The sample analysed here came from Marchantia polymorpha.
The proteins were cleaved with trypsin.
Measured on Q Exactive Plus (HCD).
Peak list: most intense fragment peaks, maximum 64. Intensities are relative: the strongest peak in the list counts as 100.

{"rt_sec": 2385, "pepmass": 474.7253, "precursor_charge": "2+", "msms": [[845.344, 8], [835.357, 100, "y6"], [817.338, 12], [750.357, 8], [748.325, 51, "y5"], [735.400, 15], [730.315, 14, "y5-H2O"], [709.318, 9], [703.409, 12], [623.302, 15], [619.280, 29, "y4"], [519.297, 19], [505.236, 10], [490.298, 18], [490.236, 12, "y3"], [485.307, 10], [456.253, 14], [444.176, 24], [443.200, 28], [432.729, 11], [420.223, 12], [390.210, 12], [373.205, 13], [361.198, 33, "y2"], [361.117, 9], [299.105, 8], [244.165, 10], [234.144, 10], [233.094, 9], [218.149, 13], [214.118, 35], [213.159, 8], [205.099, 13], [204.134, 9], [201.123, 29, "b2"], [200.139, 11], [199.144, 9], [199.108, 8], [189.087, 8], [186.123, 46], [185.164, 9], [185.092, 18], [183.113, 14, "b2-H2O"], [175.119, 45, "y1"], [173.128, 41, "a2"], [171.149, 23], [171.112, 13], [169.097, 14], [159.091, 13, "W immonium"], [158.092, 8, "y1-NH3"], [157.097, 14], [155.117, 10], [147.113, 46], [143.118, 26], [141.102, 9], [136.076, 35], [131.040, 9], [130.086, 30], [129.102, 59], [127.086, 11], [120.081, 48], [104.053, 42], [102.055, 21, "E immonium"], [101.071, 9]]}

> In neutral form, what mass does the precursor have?
The value is 947.436 Da, the product of (m/z − 1.00728) and 2.

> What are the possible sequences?
* LSEEEWR (99%)